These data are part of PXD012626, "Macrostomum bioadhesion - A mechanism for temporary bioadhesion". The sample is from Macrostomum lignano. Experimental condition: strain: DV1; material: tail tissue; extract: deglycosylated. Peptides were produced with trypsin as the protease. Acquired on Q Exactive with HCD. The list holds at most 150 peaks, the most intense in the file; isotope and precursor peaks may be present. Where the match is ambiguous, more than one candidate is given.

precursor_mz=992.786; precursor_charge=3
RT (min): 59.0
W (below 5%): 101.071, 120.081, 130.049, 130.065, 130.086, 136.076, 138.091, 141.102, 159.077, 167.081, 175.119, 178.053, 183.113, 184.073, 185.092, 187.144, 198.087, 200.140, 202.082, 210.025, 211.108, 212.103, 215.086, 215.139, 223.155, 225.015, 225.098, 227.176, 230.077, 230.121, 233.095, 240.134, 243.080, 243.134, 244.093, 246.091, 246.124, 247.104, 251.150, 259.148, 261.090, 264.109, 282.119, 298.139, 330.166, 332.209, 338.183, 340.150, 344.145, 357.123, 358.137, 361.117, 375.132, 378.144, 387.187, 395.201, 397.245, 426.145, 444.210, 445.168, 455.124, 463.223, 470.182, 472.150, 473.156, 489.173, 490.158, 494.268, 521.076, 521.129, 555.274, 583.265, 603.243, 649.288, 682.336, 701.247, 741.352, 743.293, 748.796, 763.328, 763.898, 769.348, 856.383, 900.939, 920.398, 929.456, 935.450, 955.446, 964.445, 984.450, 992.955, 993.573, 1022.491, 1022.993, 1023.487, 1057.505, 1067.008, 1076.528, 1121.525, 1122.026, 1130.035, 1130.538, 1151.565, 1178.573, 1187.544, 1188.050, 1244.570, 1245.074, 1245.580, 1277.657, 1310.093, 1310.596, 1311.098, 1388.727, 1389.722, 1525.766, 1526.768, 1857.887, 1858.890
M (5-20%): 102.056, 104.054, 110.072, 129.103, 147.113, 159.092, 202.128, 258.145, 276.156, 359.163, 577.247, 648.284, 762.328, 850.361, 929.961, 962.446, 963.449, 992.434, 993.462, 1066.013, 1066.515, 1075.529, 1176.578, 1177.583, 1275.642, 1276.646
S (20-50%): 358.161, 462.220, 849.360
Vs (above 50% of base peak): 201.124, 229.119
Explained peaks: 147.113 y1 +K | 276.156 y2 +E | 462.220 y4 +GE | 577.247 y5 +D | 648.284 y6 +A | 762.328 y7 +N | 849.360 y8 +S | 962.446 y9 +L | 1075.529 y10 +L | 1176.578 y11 +T | 1275.642 y12 +V | 1388.727 y13 +I | 900.939 y17^2 | 1857.887 y18 +G | 929.456 y18^2 | 1022.491 y19^2 +W | 1066.013 y20^2 +S | 1130.035 y21^2 +Q | 1187.544 y22^2 +D | 1244.570 y23^2 +N | 1310.093 y24^2 +M | 229.119 b2 +DL | 358.161 b3 +E | 603.243 b5 +MN | 129.103 y1-H2O | 130.086 y1-NH3 | 258.145 y2-H2O | 387.187 y3-H2O | 444.210 y4-H2O | 1057.505 y10-H2O | 1121.525 y21-NH3^2 | 211.108 b2-H2O | 340.150 b3-H2O | 701.247 b6-NH3 | 201.124 a2 | 330.166 a3 | 184.073 internal SN-H2O | 187.144 internal TL-CO | 202.082 internal SN | 215.139 internal TL | 223.155 internal HI-CO | 225.098 internal SH | 227.176 internal LL | 230.077 internal ND | 233.095 internal EM-CO | 243.080 internal EM-H2O | 243.134 internal LE | 244.093 internal DQ | 246.091 internal MN | 251.150 internal HI | 261.090 internal EM | 264.109 internal GSH-H2O | 282.119 internal GSH | 338.183 internal SHI | 357.123 internal EMN-H2O | 358.137 internal NDQ | 361.117 internal MND | 375.132 internal EMN | 395.201 internal GSHI | 445.168 internal NDQS | 489.173 internal MNDQ | 490.158 internal EMND | 101.071 imm(Q) | 102.056 imm(E) | 104.054 imm(M) | 110.072 imm(H) | 159.092 imm(W) | 202.128 a2 isotope | 230.121 b2 isotope | 259.148 y2-H2O isotope | 359.163 b3 isotope | 463.223 y4 isotope | 649.288 y6 isotope | 763.328 y7 isotope | 850.361 y8 isotope | 929.961 y18^2 isotope | 963.449 y9 isotope | 964.445 y9 2nd isotope | 1022.993 y19^2 isotope | 1023.487 y19^2 2nd isotope | 1066.515 y20^2 isotope | 1067.008 y20^2 2nd isotope | 1076.528 y10 isotope | 1122.026 y21-NH3^2 isotope | 1130.538 y21^2 isotope | 1177.583 y11 isotope | 1188.050 y22^2 isotope | 1245.074 y23^2 isotope | 1245.580 y23^2 2nd isotope | 1276.646 y12 isotope | 1277.657 y12 2nd isotope | 1389.722 y13 isotope | 1858.890 y18 isotope
Best candidate: DLEMNDQSWGMGSHIVTLLSNADGEEK (99%)
Modified residues: none
Chemical formula: C124H194N34O47S2
Monoisotopic mass: 2975.3277 Da
Intensity explained: 85%
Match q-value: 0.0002
Order not fixed by the main ion series: D1-L2, M11-H14, G24-E25